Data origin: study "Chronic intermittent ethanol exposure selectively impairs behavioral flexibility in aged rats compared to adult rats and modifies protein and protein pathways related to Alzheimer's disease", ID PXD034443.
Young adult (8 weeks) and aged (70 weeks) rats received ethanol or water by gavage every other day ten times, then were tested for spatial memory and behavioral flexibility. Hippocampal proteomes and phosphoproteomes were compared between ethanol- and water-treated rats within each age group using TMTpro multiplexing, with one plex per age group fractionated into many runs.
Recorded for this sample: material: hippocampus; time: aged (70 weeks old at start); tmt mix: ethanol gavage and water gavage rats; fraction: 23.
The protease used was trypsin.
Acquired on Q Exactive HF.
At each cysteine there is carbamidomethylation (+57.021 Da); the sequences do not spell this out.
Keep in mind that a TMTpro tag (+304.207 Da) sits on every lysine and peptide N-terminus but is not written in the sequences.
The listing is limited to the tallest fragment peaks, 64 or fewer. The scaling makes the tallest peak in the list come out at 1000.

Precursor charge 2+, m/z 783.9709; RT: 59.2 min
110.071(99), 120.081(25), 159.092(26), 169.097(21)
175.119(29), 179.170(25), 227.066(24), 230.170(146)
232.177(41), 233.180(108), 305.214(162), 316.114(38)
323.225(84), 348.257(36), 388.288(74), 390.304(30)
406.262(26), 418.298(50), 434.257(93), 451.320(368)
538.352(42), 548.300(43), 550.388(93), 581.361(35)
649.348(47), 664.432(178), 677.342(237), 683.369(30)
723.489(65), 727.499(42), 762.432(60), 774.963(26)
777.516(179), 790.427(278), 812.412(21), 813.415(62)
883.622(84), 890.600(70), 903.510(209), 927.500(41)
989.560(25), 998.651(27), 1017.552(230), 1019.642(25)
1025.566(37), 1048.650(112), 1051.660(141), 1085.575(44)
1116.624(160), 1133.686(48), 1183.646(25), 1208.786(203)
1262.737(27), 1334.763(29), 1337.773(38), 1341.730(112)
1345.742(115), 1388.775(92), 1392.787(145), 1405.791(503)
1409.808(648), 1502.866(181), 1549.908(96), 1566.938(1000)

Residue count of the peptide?
Residues: 8.

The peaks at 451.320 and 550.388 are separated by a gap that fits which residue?
Gap: 99.068 | Match: valine (V) | Residue mass: 99.068

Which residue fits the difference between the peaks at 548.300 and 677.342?
The interval measures 129.042 and matches glutamate (E), residue mass 129.043.

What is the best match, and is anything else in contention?
ENEILNVK (firm, 99%)

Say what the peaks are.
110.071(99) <unknown>, 120.081(25) <unknown>, 159.092(26) <unknown>, 169.097(21) <unknown>
175.119(29) <unknown>, 179.170(25) <unknown>, 227.066(24) <unknown>, 230.170(146) <unknown>
232.177(41) <unknown>, 233.180(108) <unknown>, 305.214(162) <cleaved tag>, 316.114(38) <unknown>
323.225(84) <unknown>, 348.257(36) <unknown>, 388.288(74) <unknown>, 390.304(30) <unknown>
406.262(26) <a1>, 418.298(50) <unknown>, 434.257(93) <b1>, 451.320(368) <y1>
538.352(42) <unknown>, 548.300(43) <b2>, 550.388(93) <y2>, 581.361(35) <unknown>
649.348(47) <a3>, 664.432(178) <y3>, 677.342(237) <b3>, 683.369(30) <unknown>
723.489(65) <unknown>, 727.499(42) <unknown>, 762.432(60) <a4>, 774.963(26) <precursor-H2O²⁺>
777.516(179) <y4>, 790.427(278) <b4>, 812.412(21) <unknown>, 813.415(62) <unknown>
883.622(84) <unknown>, 890.600(70) <y5>, 903.510(209) <b5>, 927.500(41) <unknown>
989.560(25) <a6>, 998.651(27) <unknown>, 1017.552(230) <b6>, 1019.642(25) <y6>
1025.566(37) <unknown>, 1048.650(112) <unknown>, 1051.660(141) <unknown>, 1085.575(44) <unknown>
1116.624(160) <b7>, 1133.686(48) <y7>, 1183.646(25) <unknown>, 1208.786(203) <unknown>
1262.737(27) <unknown>, 1334.763(29) <unknown>, 1337.773(38) <unknown>, 1341.730(112) <unknown>
1345.742(115) <unknown>, 1388.775(92) <unknown>, 1392.787(145) <unknown>, 1405.791(503) <unknown>
1409.808(648) <unknown>, 1502.866(181) <unknown>, 1549.908(96) <unknown>, 1566.938(1000) <precursor>

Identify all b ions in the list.
b1, b2, b3, b4, b5, b6 and b7.